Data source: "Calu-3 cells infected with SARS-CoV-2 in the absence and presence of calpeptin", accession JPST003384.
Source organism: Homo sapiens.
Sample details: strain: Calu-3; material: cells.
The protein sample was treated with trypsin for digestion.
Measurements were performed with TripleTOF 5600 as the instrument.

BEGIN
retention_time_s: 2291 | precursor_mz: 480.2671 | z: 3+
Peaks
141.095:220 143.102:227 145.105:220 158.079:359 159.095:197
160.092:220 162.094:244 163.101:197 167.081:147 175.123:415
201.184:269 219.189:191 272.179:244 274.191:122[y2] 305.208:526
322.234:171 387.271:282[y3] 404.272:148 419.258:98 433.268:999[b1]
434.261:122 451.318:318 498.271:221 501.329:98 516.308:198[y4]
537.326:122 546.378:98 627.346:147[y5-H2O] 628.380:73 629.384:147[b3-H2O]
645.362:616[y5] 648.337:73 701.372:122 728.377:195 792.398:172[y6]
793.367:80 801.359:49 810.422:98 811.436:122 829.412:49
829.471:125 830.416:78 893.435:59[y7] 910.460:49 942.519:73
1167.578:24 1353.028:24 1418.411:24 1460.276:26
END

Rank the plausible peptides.
[iTRAQ8plex]-QITM[Oxidation]EELVR [99%]